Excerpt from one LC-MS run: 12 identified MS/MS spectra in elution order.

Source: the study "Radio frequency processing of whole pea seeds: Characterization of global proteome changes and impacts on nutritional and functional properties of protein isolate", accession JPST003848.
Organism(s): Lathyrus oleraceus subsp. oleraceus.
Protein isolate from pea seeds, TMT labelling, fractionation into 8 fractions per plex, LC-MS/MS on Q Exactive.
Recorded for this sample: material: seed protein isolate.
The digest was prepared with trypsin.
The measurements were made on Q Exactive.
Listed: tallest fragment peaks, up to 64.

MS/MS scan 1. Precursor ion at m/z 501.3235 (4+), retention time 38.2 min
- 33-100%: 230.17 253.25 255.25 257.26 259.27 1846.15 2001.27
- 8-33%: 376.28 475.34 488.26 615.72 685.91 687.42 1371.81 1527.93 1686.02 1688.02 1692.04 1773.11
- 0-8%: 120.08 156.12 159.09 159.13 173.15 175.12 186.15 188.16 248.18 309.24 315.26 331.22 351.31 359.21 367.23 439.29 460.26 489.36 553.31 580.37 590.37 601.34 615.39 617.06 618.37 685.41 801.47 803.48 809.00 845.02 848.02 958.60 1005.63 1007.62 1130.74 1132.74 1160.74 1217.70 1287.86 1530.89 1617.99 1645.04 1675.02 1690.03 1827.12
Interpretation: (tmt)-EEIK(tmt)K(tmt)PDVK(tmt), probability 90%
Fragment annotation: 376.28 [y1] | 475.34 [y2] | 590.37 [y3] | 687.42 [y4] | 359.21 [b1] | 488.26 [b2] | 601.34 [b3] | 958.60 [b4] | 439.29 [b5^3+] | 1527.93 [b7] | 331.22 [a1] | 460.26 [a2] | 230.17 [intact tag]

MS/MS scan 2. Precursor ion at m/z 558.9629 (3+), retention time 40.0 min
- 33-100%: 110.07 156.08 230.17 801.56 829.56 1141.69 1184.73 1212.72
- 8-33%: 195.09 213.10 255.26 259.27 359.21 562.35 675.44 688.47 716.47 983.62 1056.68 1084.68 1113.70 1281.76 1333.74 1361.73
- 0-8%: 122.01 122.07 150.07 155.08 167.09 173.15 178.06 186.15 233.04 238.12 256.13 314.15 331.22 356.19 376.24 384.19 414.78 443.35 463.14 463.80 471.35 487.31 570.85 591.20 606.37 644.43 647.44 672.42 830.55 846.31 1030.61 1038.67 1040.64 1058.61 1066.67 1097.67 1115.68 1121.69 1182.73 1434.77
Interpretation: [+229.1629]-EK[+229.1629]LPGTGAC[+45.9877]TGH, probability 90%
Fragment annotation: 156.08 [y1] | 213.10 [y2] | 314.15 [y3] | 463.14 [y4] | 591.20 [y6] | 846.31 [y9] | 359.21 [b1] | 716.47 [b2] | 829.56 [b3] | 463.80 [b4^2+] | 983.62 [b5] | 1084.68 [b6] | 1141.69 [b7] | 1212.72 [b8] | 1361.73 [b9] | 195.09 [y2-H2O] | 1066.67 [b6-H2O] | 562.35 [b7-H2O^2+] | 331.22 [a1] | 688.47 [a2] | 801.56 [a3] | 1056.68 [a6] | 1113.70 [a7] | 1184.73 [a8] | 1333.74 [a9] | 155.08 [internal-PG] | 238.12 [internal-PGT-H2O] | 256.13 [internal-PGT] | 384.19 [internal-PGTGA] | 443.35 [internal-K[+229.1629]L-CO] | 471.35 [internal-K[+229.1629]L] | 110.07 [H immonium] | 230.17 [intact tag]

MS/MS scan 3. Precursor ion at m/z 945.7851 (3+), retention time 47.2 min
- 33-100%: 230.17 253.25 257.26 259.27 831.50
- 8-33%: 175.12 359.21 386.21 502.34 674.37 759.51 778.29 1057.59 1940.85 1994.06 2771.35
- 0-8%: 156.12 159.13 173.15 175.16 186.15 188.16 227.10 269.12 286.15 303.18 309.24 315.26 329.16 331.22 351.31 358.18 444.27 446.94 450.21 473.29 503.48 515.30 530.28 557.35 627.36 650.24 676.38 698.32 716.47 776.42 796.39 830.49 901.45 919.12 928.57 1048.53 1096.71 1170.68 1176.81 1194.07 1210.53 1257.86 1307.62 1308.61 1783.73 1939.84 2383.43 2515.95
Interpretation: [+229.1629]-EK[+229.1629]DPELTTC[+45.9877]K[+229.1629]DQC[+45.9877]DM[+15.9949]QR, probability 90%
Fragment annotation: 175.12 [y1] | 303.18 [y2] | 450.21 [y3] | 359.21 [b1] | 716.47 [b2] | 831.50 [b3] | 1057.59 [b5] | 1170.68 [b6] | 1994.06 [b11] | 286.15 [y2-NH3] | 386.21 [y3-CH4SO] | 650.24 [y5-CH4SO] | 778.29 [y6-CH4SO] | 1940.85 [y14-CH4SO] | 627.36 [b7-H2O^2+] | 331.22 [a1] | 230.17 [intact tag]

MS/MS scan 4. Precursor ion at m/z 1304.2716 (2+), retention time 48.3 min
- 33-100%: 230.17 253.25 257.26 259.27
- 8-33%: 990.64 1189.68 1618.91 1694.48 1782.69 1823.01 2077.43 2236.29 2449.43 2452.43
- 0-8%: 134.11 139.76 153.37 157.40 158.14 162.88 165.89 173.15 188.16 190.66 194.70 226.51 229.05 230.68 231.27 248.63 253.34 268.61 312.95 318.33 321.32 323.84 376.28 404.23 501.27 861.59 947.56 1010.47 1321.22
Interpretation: (tmt)-SSK(tmt)GELETVLDEQK(tmt)K(tmt), probability 90%
Fragment annotation: 376.28 [y1] | 861.59 [y3] | 990.64 [y4] | 404.23 [b2] | 947.56 [b5] | 1189.68 [b7] | 230.17 [intact tag]

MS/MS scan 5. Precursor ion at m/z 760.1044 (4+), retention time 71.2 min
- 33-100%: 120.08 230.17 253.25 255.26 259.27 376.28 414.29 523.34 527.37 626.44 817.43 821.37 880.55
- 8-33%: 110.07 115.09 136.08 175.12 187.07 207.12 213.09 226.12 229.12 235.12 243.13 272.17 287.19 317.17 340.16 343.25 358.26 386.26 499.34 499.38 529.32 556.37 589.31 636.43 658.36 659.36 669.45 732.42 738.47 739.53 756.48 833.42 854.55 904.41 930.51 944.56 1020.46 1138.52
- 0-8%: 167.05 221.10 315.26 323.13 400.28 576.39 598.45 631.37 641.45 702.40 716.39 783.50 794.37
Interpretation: [+229.1629]-IALVIDGEGELEM[+15.9949]AC[+45.9877]PHM[+15.9949]PSSSSNSR, probability 90%
Fragment annotation: 175.12 [y1] | 821.37 [y8] | 343.25 [b1] | 414.29 [b2] | 527.37 [b3] | 626.44 [b4] | 739.53 [b5] | 854.55 [b6] | 904.41 [y9-CH4SO] | 1138.52 [y11-CH4SO] | 315.26 [a1] | 499.38 [a3] | 598.45 [a4] | 110.07 [H immonium] | 230.17 [intact tag]

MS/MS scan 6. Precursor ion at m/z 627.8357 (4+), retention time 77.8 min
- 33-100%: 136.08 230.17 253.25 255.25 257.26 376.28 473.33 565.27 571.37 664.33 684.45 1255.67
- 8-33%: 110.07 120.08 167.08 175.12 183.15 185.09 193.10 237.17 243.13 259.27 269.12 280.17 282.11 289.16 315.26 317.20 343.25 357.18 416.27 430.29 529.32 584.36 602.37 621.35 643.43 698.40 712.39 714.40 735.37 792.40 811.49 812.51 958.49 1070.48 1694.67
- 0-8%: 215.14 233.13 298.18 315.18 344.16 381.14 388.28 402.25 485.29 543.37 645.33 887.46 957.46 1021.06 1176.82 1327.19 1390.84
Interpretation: [+229.1629]-SVC[+45.9877]VAGYDPSIIESPIEPK[+229.1629], probability 90%
Fragment annotation: 376.28 [y1] | 473.33 [y2] | 237.17 [y2^2+] | 602.37 [y3] | 812.51 [y5] | 317.20 [b1] | 416.27 [b2] | 565.27 [b3] | 664.33 [b4] | 735.37 [b5] | 792.40 [b6] | 1070.48 [b8] | 584.36 [y3-H2O] | 388.28 [a2] | 280.17 [internal-PSI-H2O] | 298.18 [internal-PSI] | 136.08 [Y immonium] | 230.17 [intact tag]

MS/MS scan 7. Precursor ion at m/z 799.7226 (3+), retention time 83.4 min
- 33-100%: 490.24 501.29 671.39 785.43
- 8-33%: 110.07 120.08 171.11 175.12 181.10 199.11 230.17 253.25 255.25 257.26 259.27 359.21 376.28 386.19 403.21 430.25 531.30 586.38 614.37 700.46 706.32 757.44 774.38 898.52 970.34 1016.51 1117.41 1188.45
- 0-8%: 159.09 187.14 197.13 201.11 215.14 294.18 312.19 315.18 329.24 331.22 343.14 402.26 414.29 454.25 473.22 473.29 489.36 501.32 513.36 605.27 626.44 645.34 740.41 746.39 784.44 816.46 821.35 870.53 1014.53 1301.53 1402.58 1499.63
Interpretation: [+229.1629]-EAALGNIPTIAFC[+45.9877]DTDSPMR, probability 90%
Fragment annotation: 175.12 [y1] | 403.21 [y3] | 490.24 [y4] | 605.27 [y5] | 706.32 [y6] | 821.35 [y7] | 970.34 [y8] | 1117.41 [y9] | 1188.45 [y10] | 1301.53 [y11] | 1402.58 [y12] | 1499.63 [y13] | 359.21 [b1] | 430.25 [b2] | 501.29 [b3] | 614.37 [b4] | 671.39 [b5] | 785.43 [b6] | 898.52 [b7] | 386.19 [y3-NH3] | 473.22 [y4-NH3] | 331.22 [a1] | 402.26 [a2] | 473.29 [a3] | 586.38 [a4] | 757.44 [a6] | 870.53 [a7] | 171.11 [internal-LG] | 181.10 [internal-PT-H2O] | 187.14 [internal-TI-CO] | 197.13 [internal-TI-H2O] | 199.11 [internal-PT] | 215.14 [internal-TI] | 294.18 [internal-IPT-H2O] | 312.19 [internal-IPT] | 120.08 [F immonium] | 230.17 [intact tag]

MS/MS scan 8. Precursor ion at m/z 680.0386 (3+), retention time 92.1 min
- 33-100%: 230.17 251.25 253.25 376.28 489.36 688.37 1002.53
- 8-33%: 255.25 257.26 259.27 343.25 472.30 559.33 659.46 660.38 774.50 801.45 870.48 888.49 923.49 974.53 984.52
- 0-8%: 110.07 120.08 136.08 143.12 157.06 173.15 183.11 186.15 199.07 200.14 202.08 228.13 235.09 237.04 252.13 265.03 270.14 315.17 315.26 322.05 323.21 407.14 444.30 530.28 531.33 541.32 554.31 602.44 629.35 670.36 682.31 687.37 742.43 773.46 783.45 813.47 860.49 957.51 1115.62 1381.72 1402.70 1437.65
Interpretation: [+229.1629]-IESELSNIC[+45.9877]DGILK[+229.1629], probability 90%
Fragment annotation: 376.28 [y1] | 489.36 [y2] | 602.44 [y3] | 659.46 [y4] | 774.50 [y5] | 923.49 [y6] | 343.25 [b1] | 472.30 [b2] | 559.33 [b3] | 688.37 [b4] | 801.45 [b5] | 888.49 [b6] | 1002.53 [b7] | 1115.62 [b8] | 541.32 [b3-H2O] | 670.36 [b4-H2O] | 783.45 [b5-H2O] | 870.48 [b6-H2O] | 984.52 [b7-H2O] | 315.26 [a1] | 444.30 [a2] | 531.33 [a3] | 660.38 [a4] | 773.46 [a5] | 860.49 [a6] | 974.53 [a7] | 200.14 [internal-NI-CO] | 202.08 [internal-SN] | 228.13 [internal-NI] | 237.04 [internal-C[+45.9877]D-CO] | 265.03 [internal-C[+45.9877]D] | 315.17 [internal-LSN] | 322.05 [internal-C[+45.9877]DG] | 230.17 [intact tag]

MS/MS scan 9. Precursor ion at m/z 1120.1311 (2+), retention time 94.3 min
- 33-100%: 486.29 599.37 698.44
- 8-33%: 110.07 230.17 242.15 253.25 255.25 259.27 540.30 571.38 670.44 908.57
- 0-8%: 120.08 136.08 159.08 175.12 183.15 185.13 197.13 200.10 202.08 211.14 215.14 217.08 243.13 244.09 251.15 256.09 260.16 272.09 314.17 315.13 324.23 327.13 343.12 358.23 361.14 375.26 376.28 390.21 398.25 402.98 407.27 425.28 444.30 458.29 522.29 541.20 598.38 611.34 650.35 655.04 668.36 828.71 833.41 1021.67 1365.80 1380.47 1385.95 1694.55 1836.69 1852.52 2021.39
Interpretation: (tmt)-AGQLVPLLTDAGAIASNSAQL, probability 90%
Fragment annotation: 260.16 [y2] | 358.23 [b2] | 486.29 [b3] | 599.37 [b4] | 698.44 [b5] | 908.57 [b7] | 1021.67 [b8] | 1365.80 [b12] | 242.15 [y2-H2O] | 243.13 [y2-NH3] | 314.17 [y3-NH3] | 458.29 [a3] | 571.38 [a4] | 670.44 [a5] | 159.08 [internal-AS] | 183.15 [internal-PL-CO] | 185.13 [internal-AI] | 197.13 [internal-VP] | 200.10 [internal-AQ] | 202.08 [internal-SN] | 211.14 [internal-PL] | 215.14 [internal-LT] | 217.08 [internal-TD] | 244.09 [internal-DAG] | 315.13 [internal-DAGA] | 324.23 [internal-PLL] | 425.28 [internal-PLLT] | 540.30 [internal-PLLTD] | 611.34 [internal-PLLTDA] | 230.17 [intact tag]

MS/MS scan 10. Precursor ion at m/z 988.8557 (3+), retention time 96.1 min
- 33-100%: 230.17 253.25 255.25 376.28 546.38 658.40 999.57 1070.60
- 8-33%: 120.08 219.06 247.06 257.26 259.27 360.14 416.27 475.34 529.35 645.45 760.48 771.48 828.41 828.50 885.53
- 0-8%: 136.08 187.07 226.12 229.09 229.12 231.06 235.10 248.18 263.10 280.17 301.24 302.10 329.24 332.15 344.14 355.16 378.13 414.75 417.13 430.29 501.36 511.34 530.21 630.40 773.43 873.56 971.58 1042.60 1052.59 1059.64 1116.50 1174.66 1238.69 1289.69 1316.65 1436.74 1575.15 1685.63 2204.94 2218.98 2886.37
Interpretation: [+229.1629]-VSLELGGNAPC[+45.9877]IVFDDADLDVAVK[+229.1629], probability 90%
Fragment annotation: 376.28 [y1] | 475.34 [y2] | 546.38 [y3] | 645.45 [y4] | 760.48 [y5] | 873.56 [y6] | 1174.66 [y9] | 1436.74 [y11] | 329.24 [b1] | 416.27 [b2] | 529.35 [b3] | 658.40 [b4] | 771.48 [b5] | 828.50 [b6] | 885.53 [b7] | 999.57 [b8] | 1070.60 [b9] | 1316.65 [b11] | 1042.60 [y8-NH3] | 511.34 [b3-H2O] | 1052.59 [b9-H2O] | 301.24 [a1] | 501.36 [a3] | 630.40 [a4] | 971.58 [a8] | 187.07 [internal-DA] | 219.06 [internal-PC[+45.9877]-CO] | 229.09 [internal-GGN] | 229.12 [internal-DL] | 231.06 [internal-DD] | 247.06 [internal-PC[+45.9877]] | 263.10 [internal-FD] | 302.10 [internal-DDA] | 344.14 [internal-DLD] | 360.14 [internal-PC[+45.9877]I] | 378.13 [internal-FDD] | 417.13 [internal-DDAD] | 120.08 [F immonium] | 230.17 [intact tag]

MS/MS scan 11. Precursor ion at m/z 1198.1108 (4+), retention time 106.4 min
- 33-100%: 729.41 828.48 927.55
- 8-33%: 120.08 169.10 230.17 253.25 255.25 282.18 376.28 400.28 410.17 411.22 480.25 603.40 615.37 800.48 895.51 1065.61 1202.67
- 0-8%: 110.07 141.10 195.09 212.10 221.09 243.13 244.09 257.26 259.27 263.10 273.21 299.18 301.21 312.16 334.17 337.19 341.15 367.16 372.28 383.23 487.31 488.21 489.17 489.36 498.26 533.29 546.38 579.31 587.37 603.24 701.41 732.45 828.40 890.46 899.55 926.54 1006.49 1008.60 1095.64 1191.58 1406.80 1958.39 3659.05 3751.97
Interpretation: (tmt)-AVSQNVVPALESVFFDLNFTPNEFDSFDEVHGLYEGGIK(tmt), probability 99%
Fragment annotation: 376.28 [y1] | 489.36 [y2] | 546.38 [y3] | 603.40 [y4] | 732.45 [y5] | 895.51 [y6] | 1008.60 [y7] | 1065.61 [y8] | 1202.67 [y9] | 890.46 [y14^2+] | 1191.58 [y19^2+] | 828.40 [y20^3+] | 301.21 [b1] | 400.28 [b2] | 487.31 [b3] | 615.37 [b4] | 729.41 [b5] | 828.48 [b6] | 927.55 [b7] | 1095.64 [b9] | 273.21 [a1] | 372.28 [a2] | 587.37 [a4] | 701.41 [a5] | 800.48 [a6] | 899.55 [a7] | 141.10 [internal-PA-CO] | 169.10 [internal-PA] | 195.09 [internal-HG] | 212.10 [internal-PN] | 243.13 [internal-LE] | 244.09 [internal-NE] | 263.10 [internal-FD] | 282.18 [internal-PAL] | 334.17 [internal-SVF] | 341.15 [internal-PNE] | 410.17 [internal-FFD] | 411.22 [internal-PALE] | 488.21 [internal-PNEF] | 498.26 [internal-PALES] | 603.24 [internal-PNEFD] | 110.07 [H immonium] | 120.08 [F immonium] | 230.17 [intact tag]

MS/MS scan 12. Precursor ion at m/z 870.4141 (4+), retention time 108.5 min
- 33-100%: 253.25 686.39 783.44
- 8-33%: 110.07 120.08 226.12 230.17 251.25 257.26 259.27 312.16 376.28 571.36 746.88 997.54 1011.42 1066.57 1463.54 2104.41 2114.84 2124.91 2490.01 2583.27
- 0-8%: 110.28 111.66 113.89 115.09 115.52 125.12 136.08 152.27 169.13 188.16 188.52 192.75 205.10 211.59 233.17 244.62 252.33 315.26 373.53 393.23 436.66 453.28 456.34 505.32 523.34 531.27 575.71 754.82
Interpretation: [+229.1629]-LLDDPVDSIIFGC[+45.9877]SSC[+45.9877]AEEEERLMEK[+229.1629], probability 90%
Fragment annotation: 376.28 [y1] | 505.32 [y2] | 453.28 [y5^2+] | 746.88 [y10^2+] | 1011.42 [y15^2+] | 456.34 [b2] | 571.36 [b3] | 686.39 [b4] | 783.44 [b5] | 997.54 [b7] | 1066.57 [b8-H2O] | 315.26 [a1] | 205.10 [internal-FG] | 312.16 [internal-DPV] | 120.08 [F immonium] | 230.17 [intact tag]